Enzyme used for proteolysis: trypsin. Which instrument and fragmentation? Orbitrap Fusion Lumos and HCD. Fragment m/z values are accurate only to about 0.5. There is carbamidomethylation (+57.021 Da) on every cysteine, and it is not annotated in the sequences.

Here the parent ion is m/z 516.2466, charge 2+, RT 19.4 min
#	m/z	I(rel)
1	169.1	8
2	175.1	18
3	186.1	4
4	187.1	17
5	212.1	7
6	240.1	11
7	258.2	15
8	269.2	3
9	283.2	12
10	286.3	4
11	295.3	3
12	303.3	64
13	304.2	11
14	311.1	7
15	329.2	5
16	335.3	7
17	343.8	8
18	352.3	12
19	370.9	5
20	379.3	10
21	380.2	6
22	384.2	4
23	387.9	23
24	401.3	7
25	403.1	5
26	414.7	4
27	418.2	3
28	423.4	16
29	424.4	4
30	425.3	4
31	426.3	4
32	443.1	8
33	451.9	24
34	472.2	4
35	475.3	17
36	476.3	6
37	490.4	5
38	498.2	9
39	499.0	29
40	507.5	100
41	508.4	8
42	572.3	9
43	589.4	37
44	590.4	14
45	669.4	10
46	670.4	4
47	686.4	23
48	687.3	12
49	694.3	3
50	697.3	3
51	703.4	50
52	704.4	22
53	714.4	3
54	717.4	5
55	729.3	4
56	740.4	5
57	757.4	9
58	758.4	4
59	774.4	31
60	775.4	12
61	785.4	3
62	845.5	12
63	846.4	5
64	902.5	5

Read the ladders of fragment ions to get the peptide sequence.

Precursor at m/z 516.2466 and 2+, hence neutral mass 1030.479 Da.

y series read C-terminus first; origin at water plus a proton (19.018):
y1 175.1: +156.1 = R
y2 303.3: +128.2 = K/Q
y3 418.2: +114.9 = D
y4 475.3: +57.1 = G
y5 589.4: +114.1 = N
y6 703.4: +114.0 = N
y7 774.4: +71.0 = A
y8 845.5: +71.1 = A
y9 902.5: +57.0 = G
The whole peptide (MH+) lies 129.0 above the last y ion, matching E

With a proton (1.007) as the starting point, the b ladder from the N-terminus reads:
b? 187.1: +186.1 = a gap, perhaps W, or A + D, or E + G, or S + V
b? 258.2: +71.1 = A
b? 329.2: +71.0 = A
b? 729.3: +400.1 = a gap, left open
Subtract the last b ion from the whole peptide (MH+, less water): 284.2 = a gap, perhaps F + H, or H + M(+15.99), or K/Q + R

Peptide match EGAANNGDKR; calc. mass 1030.479 Da. The ladders do not distinguish K from Q.

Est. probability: 0.99
Ions assigned:
507.5 precursor-H2O++
303.3 y2+
703.4 y6+
589.4 y5+
774.4 y7+
451.9 y9++
686.4 y6-NH3+
387.9 y7++
704.4 y6+ 13C
175.1 y1+
187.1 b2+
475.3 y4+
423.4 y8++
258.2 b3+
590.4 y5+ 13C
775.4 y7+ 13C
687.3 y6-NH3+ 13C
845.5 y8+
352.3 y6++
240.1 b3-H2O+
757.4 y7-NH3+
572.3 y5-NH3+
169.1 b2-H2O+
443.1 b5+ or y9-H2O++
401.3 y3-NH3+
311.1 b4-H2O+
476.3 y4+ 13C
902.5 y9+
846.4 y8+ 13C
329.2 b4+
758.4 y7-NH3+ 13C
425.3 b5-H2O+
729.3 b8+
418.2 y3+
295.3 y5++